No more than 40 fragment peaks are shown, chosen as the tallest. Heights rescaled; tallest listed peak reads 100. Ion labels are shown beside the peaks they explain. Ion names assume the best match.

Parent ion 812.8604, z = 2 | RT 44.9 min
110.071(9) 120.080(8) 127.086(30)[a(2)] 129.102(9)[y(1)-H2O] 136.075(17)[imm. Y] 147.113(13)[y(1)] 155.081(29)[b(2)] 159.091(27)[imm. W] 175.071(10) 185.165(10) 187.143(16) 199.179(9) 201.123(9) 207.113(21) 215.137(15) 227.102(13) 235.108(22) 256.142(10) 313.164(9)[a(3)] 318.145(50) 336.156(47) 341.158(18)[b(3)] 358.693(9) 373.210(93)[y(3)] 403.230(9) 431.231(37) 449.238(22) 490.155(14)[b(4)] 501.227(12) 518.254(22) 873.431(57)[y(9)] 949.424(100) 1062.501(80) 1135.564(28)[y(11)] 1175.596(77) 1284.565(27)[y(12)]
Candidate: GPWC[+45.9877]YVSGEAGVPEK
Conf.: 0.90
Modifications: methylthio (MMTS) blocking on C4
Elemental formula: C72H105N17O22S2
Intensity explained: 38%
Cleavages seen: 6 of 14
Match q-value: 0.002
Source protein: Phosphoinositide-3-kinase-interacting protein 1 (PIK3IP1, Q96FE7)
Protein positions: 79-93
Taxon: Homo sapiens
Precursor neutral mass: 1623.706 Da

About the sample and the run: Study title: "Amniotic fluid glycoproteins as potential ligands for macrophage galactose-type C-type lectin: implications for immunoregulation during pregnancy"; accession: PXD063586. Sample species: Homo sapiens. Sample conditions: material: amniotic fluid. Proteolytic enzyme: trypsin. Instrument | Orbitrap Exploris 480.